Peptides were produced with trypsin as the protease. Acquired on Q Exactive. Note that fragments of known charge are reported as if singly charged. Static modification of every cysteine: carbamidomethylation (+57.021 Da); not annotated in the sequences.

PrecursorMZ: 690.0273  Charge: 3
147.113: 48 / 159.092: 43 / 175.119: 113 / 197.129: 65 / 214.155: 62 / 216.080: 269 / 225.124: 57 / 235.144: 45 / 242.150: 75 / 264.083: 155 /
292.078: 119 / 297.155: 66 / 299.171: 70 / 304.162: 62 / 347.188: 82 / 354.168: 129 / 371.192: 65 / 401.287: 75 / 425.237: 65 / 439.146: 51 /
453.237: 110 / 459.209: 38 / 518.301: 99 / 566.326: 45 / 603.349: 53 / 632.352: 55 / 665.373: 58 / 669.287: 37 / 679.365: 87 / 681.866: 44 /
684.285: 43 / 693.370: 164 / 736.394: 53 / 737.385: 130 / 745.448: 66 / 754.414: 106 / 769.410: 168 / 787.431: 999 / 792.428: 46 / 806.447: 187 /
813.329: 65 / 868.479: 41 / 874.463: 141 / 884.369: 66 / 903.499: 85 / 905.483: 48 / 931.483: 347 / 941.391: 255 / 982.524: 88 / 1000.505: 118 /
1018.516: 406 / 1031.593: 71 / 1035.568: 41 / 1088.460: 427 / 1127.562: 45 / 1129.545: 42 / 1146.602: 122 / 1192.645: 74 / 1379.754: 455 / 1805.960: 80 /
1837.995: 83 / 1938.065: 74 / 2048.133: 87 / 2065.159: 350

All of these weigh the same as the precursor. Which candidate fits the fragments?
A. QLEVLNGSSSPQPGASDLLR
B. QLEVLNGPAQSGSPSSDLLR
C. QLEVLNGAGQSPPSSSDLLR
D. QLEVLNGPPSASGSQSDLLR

B
Looking at matched b and y ions, we get 6 for A, 10 for B, 7 for C and 6 for D.

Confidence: very high, 99%
Fragment assignments:
175.119 y1
214.155 a2
225.124 b2-NH3
242.150 b2
297.155 int PAQ
354.168 b3-NH3
371.192 b3
401.287 y3
453.237 b4-NH3
603.349 y5
736.394 b7-H2O
737.385 b7-NH3
754.414 b7
787.431 y7
874.463 y8
931.483 y9
1000.505 y10-H2O
1018.516 y10
1129.545 y11-NH3